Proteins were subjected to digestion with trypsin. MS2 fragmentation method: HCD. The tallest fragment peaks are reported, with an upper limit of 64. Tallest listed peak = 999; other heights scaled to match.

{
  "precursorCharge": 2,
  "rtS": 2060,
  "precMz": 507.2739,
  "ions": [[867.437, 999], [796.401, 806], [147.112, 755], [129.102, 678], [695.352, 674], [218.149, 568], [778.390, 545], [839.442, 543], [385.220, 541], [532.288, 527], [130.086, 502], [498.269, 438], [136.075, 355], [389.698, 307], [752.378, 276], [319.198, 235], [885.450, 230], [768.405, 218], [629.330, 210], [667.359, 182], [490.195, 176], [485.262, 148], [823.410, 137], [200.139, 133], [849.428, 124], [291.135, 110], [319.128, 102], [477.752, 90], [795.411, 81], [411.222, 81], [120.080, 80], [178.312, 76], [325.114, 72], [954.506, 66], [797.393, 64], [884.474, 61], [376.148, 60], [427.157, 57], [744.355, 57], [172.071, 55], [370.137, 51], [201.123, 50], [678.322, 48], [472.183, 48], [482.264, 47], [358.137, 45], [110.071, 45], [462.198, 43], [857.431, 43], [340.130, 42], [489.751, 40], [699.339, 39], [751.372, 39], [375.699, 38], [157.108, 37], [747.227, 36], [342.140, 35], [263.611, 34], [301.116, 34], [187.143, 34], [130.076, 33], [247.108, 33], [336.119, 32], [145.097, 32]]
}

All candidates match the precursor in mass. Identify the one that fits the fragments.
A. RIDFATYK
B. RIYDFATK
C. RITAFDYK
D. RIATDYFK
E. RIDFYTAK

Which one? E, RIDFYTAK.

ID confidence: high, 99%
Peak assignments: y1 (147.112); y2 (218.149); y3 (319.198); y4 (482.264); y5 (629.330); y6 (744.355); b3 (385.220); b4 (532.288); b5 (695.352); b6 (796.401); b7 (867.437); y1-H2O (129.102); y1-NH3 (130.086); y2-H2O (200.139); y2-NH3 (201.123); b5-NH3 (678.322); b6-H2O (778.390); b6-H2O 2+ (389.698); b7-H2O (849.428); a5 (667.359); a6 (768.405); a7 (839.442); prec-H2O 2+ (498.269); imm. F (120.080); imm. Y (136.075)